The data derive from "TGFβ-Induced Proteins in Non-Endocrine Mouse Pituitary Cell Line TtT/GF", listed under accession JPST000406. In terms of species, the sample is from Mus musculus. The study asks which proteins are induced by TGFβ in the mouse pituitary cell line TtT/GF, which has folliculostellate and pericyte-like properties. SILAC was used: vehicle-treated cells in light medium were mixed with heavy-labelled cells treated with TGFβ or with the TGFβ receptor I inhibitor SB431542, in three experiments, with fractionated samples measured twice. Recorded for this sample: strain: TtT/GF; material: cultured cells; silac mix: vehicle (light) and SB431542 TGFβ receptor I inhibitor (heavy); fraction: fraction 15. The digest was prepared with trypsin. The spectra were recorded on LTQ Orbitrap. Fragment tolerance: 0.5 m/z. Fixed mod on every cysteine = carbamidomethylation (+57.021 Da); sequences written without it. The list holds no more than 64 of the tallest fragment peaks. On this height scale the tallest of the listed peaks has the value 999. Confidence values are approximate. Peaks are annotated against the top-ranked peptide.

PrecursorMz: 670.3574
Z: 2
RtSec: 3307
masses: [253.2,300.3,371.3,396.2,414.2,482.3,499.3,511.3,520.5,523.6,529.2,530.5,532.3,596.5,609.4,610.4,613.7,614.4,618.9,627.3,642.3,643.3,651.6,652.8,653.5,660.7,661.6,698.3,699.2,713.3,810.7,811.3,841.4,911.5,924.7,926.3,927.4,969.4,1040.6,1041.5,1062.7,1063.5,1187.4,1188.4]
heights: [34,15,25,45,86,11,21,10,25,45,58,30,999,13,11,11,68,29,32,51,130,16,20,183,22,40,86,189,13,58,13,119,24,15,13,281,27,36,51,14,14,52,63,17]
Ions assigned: 371.3 -> y3 +AFK[+6.0201]; 499.3 -> y4 +Q; 627.3 -> y5 +Q; 698.3 -> y6 +A; 811.3 -> y7 +I; 926.3 -> y8 +D; 1063.5 -> y9 +H; 532.3 -> y9²⁺; 613.7 -> y10²⁺ +Y; 414.2 -> b3 +LYH; 529.2 -> b4 +D; 642.3 -> b5 +I; 713.3 -> b6 +A; 841.4 -> b7 +Q; 969.4 -> b8 +Q; 1040.6 -> b9 +A; 1187.4 -> b10 +F; 396.2 -> b3-H2O; 661.6 -> precursor-H2O²⁺; 643.3 -> b5+i; 699.2 -> y6+i; 927.4 -> y8+i; 1041.5 -> b9+i; 1188.4 -> b10+i
Peptide candidates:
* LYHDIAQQAFK[+6.0201] | 99%
Modifications: a heavy SILAC label on K11
Elemental formula: C56[13C]6H92N16O17
Explained intensity: 81%
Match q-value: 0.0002
Organism: Mus musculus
Stretches of unproven order: none